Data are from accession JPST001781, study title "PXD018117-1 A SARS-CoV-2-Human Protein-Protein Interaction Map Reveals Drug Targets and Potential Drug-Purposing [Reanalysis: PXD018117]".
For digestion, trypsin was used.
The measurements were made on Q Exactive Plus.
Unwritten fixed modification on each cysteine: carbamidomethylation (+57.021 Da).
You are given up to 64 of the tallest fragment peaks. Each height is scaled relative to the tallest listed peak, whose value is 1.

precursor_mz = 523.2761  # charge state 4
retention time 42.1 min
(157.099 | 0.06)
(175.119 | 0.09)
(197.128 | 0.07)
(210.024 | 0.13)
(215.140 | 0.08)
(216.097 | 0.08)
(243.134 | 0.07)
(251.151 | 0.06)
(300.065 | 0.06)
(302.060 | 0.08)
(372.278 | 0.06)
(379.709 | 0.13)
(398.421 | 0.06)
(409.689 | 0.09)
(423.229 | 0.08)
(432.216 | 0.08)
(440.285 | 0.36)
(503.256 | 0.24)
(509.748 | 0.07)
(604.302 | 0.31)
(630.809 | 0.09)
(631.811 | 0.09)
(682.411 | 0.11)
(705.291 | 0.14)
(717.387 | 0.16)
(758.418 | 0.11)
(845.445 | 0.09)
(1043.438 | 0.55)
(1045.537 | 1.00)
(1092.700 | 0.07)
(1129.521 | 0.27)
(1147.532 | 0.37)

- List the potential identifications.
  CQHAAHIISELILTAQER
Confidence in the match: almost certain

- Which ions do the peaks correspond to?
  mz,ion
1045.537,p++
1147.532,b10+
604.302,y5+
1129.521,b10-H2O+
503.256,y4+
717.387,y6+
705.291,b6+
175.119,y1+
409.689,b7++
630.809,b11++
432.216,y3+
509.748,b9++